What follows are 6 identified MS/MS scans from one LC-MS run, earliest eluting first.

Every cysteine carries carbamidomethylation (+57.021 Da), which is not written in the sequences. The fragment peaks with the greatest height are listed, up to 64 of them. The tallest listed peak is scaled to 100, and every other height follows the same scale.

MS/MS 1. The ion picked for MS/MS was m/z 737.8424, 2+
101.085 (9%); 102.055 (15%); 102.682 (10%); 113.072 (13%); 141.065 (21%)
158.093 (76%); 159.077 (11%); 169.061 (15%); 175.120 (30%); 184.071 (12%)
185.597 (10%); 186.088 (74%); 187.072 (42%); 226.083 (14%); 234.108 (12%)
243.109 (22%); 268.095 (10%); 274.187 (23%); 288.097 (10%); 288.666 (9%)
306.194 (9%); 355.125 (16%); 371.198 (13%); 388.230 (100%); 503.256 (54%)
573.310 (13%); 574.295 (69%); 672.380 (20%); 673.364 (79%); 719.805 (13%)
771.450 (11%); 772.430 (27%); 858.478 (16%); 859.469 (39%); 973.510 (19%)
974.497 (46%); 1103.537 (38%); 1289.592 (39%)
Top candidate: NAGEEDSVVAN[Deamidated]NVR
Estimated confidence: high
Not ruled out: NAGEEDSVVANN[Deamidated]VR (very low)
Localization is not certain.
Peak annotations for the leading candidate:
- 102.055: Imm-E
- 158.093: a2
- 159.077: int(GE-CO)
- 169.061: b2-NH3
- 175.120: y1
- 186.088: b2
- 187.072: int(GE)
- 226.083: b3-NH3
- 243.109: b3
- 274.187: y2
- 355.125: b4-NH3
- 371.198: y3-NH3
- 388.230: y3
- 503.256: y4
- 574.295: y5
- 673.364: y6
- 772.430: y7
- 859.469: y8
- 974.497: y9
- 1103.537: y10
- 1289.592: y12

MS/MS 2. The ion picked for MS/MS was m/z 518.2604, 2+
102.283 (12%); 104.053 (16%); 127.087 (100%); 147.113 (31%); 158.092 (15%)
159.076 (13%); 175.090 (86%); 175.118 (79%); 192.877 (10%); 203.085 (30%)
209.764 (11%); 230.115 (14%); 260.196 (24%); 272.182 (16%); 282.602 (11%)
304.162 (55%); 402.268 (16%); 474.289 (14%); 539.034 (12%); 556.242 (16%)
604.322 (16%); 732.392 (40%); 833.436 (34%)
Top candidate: AMTGASDAAIK
Estimated confidence: very high
Peak annotations:
- 104.053: Imm-M
- 147.113: y1
- 159.076: int(TG)
- 175.090: a2
- 203.085: b2
- 230.115: int(TGA)
- 260.196: y2
- 402.268: y4
- 604.322: y6
- 732.392: y8
- 833.436: y9

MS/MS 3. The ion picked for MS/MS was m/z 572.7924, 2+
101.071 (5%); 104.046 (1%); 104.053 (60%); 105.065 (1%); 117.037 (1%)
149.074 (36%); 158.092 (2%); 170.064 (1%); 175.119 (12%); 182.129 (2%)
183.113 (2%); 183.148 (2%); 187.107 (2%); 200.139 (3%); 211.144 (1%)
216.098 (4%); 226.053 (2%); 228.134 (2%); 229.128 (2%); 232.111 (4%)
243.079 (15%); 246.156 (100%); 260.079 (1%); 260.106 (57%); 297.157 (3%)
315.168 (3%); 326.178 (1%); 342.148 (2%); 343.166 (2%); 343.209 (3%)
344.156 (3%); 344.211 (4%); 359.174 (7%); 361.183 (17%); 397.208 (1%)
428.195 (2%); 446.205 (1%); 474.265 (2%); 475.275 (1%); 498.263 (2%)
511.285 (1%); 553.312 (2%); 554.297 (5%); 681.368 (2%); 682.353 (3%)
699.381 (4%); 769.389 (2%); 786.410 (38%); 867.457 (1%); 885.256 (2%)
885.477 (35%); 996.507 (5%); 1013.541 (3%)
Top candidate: MQVSQPLN[Deamidated]AR
Estimated confidence: very high
Peak annotations:
- 101.071: Imm-Q
- 104.053: Imm-M
- 158.092: y1-NH3
- 175.119: y1
- 183.148: int(PL-CO)
- 187.107: int(VS)
- 200.139: int(QV-CO)
- 211.144: int(PL)
- 216.098: int(SQ)
- 228.134: int(QV)
- 229.128: y2-NH3
- 232.111: a2
- 243.079: b2-NH3
- 246.156: y2
- 260.106: b2
- 297.157: int(QVS-H2O)
- 315.168: int(QVS)
- 342.148: b3-NH3
- 344.156: y3-NH3
- 359.174: b3
- 361.183: y3
- 397.208: int(PLN[Deamidated]A)
- 428.195: b4-H2O
- 446.205: b4
- 474.265: y4
- 498.263: y9-H2O²⁺
- 554.297: y5-NH3
- 682.353: y6-NH3
- 699.381: y6
- 769.389: y7-NH3
- 786.410: y7
- 885.477: y8
- 996.507: y9-NH3
- 1013.541: y9

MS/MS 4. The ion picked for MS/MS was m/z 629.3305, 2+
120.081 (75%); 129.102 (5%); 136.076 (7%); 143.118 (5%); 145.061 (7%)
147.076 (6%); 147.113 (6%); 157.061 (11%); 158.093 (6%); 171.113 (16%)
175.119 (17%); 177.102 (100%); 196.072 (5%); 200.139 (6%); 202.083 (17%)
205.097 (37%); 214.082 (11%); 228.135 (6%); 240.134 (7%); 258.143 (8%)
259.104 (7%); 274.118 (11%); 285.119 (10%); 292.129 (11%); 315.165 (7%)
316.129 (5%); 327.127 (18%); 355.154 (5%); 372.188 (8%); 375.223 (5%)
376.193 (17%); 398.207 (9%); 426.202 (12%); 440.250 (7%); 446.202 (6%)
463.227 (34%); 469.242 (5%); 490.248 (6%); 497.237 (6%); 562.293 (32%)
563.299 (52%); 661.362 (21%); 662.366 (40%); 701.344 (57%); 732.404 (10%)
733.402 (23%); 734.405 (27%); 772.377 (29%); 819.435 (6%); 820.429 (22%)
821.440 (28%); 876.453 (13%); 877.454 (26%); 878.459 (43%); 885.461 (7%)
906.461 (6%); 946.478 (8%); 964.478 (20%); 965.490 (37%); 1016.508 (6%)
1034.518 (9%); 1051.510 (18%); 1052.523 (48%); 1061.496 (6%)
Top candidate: IGSNLAPNDVEK picked at isotope +1
Estimated confidence: very high
Peak annotations:
- 129.102: y1-H2O
- 143.118: a2
- 147.113: y1
- 171.113: b2
- 240.134: b3-H2O
- 258.143: b3
- 355.154: b4-NH3
- 372.188: b4
- 375.223: y3
- 490.248: y4
- 701.344: y6
- 772.377: y7
- 885.461: y8
- 964.478: b10-NH3
- 965.490: b10-NH3 13C

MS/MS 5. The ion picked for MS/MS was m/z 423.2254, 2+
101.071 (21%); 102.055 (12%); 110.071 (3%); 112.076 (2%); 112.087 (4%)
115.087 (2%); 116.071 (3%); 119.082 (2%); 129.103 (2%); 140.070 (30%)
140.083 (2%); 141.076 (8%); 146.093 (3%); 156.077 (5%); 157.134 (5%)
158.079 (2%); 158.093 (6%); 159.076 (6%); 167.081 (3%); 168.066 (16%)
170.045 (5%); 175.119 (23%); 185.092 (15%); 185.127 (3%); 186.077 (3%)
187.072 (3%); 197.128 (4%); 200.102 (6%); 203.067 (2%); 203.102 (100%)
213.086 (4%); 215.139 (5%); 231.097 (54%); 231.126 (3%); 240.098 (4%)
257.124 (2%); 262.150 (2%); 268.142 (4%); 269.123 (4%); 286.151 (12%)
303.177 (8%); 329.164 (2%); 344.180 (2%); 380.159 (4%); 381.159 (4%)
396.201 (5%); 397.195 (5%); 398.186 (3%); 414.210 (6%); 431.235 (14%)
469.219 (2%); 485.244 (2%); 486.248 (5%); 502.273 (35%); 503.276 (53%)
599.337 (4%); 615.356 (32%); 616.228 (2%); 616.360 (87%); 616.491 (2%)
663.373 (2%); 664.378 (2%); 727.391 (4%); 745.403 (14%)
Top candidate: TELAQQR
Estimated confidence: very high
Peak annotations:
- 101.071: Imm-Q
- 102.055: Imm-E
- 112.087: Imm-R-NH3
- 157.134: int(LA-CO)
- 158.093: y1-NH3
- 175.119: y1
- 185.127: int(LA)
- 200.102: int(AQ)
- 203.102: a2
- 213.086: b2-H2O
- 231.097: b2
- 257.124: int(QQ)
- 286.151: y2-NH3
- 303.177: y2
- 344.180: b3
- 414.210: y3-NH3
- 431.235: y3
- 485.244: y4-NH3
- 502.273: y4
- 615.356: y5

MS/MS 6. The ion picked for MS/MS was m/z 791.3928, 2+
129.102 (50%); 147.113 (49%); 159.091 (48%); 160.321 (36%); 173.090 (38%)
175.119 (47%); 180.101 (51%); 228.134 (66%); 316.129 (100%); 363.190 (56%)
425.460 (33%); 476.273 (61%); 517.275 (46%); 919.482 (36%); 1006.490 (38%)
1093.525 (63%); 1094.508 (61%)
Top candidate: VQLM[Oxidation]SSGTIMNEVR picked at isotope +1
Estimated confidence: high
Peak annotations:
- 175.119: y1
- 228.134: b2
- 517.275: y4
- 919.482: y8
- 1006.490: y9
- 1093.525: y10

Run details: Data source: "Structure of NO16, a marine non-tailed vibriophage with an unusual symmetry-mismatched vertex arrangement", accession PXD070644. The study covers Vibrio anguillarum and Elsinorevirus NO16. Conditions of this sample: strain: NO16; material: purified virions; extract: S-Trap trypsin digestion; genome: MH730557. Proteolytic enzyme: trypsin. Fragmentation by HCD; spectra measured on Orbitrap Exploris 240.